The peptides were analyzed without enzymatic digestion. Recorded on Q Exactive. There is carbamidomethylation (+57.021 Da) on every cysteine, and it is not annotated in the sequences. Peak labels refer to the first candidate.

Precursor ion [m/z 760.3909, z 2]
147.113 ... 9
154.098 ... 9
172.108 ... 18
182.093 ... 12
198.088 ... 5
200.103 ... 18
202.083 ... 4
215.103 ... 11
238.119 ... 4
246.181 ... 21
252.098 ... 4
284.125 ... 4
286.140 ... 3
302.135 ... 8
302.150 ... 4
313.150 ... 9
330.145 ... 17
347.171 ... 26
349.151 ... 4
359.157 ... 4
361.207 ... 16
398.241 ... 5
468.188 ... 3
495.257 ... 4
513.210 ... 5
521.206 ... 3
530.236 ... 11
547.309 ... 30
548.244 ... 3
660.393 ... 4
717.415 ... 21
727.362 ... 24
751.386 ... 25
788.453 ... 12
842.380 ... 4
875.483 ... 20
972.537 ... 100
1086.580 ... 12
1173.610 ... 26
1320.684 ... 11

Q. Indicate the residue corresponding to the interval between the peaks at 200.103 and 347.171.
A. The separation is 147.068, consistent with phenylalanine (F) at residue mass 147.068.

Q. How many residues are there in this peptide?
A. The peptide is 15 residues long.

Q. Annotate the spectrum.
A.
y1 147.113
a2 172.108
b2-H2O 182.093
b2 200.103
internal-SN 202.083
internal-VD 215.103
y2 246.181
internal-SVD-H2O 284.125
internal-SVD 302.135
internal-PSAG 313.150
b3-NH3 330.145
b3 347.171
internal-FSN 349.151
y3 361.207
b5-H2O 530.236
y5 547.309
b5 548.244
y6 660.393
y7 717.415
parent-H2O++ 751.386
y8 788.453
b9-H2O 842.380
y9 875.483
y10 972.537
y11 1086.580
y12 1173.610
y13 1320.684

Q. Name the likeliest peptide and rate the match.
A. QAFSNPSAGISVDVK
Chance of being right: 99%
Alternative assignments: none found

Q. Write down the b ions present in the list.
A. b2, b3 and b5.

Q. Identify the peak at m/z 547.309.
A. m/z 547.309 corresponds to y5, i.e. the last 5 residues (SVDVK), charge 1+.

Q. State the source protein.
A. 5'-3' exonuclease PLD4 (Pld4, Q8BG07, Mus musculus), residues 393 to 407.